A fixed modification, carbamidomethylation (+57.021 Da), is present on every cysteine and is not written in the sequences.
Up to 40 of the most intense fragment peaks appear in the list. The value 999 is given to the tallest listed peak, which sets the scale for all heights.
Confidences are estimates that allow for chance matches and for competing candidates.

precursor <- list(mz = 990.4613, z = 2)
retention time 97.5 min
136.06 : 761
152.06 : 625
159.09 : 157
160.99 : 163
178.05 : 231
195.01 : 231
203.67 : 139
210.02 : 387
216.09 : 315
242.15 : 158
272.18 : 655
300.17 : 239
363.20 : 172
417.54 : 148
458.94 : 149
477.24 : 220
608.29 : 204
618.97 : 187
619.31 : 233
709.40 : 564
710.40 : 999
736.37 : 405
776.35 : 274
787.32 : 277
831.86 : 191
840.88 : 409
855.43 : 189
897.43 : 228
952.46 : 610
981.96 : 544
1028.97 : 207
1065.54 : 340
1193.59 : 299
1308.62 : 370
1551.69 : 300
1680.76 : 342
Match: WIENEDQITDKMNTSR - 99%
Mods: none; Chemical formula: C82H130N24O31S; Monoisotopic mass: 1978.9055 Da; Error: +1.3 ppm; Matched intensity: 54%; Cleavages seen: 11 of 15; Protein's organism: Staphylococcus aureus
Fragment ions: {"159.09": "imm. W", "242.15": "internal QI", "272.18": "a2", "300.17": "b2", "363.20": "y3", "477.24": "y4", "608.29": "y5", "736.37": "y6", "776.35": "y13(2+)", "787.32": "b6", "831.86": "y14-H2O(2+)", "840.88": "y14(2+)", "897.43": "y15(2+)", "952.46": "y8", "981.96": "precursor-NH3(2+)", "1065.54": "y9", "1193.59": "y10", "1308.62": "y11", "1551.69": "y13", "1680.76": "y14"}

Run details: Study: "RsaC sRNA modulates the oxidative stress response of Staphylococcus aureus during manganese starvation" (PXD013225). Sampled organism(s): Staphylococcus aureus. The sample: material: cytoplasmic proteins; method: label-free nanoLC-MS/MS. Protein cleavage by trypsin.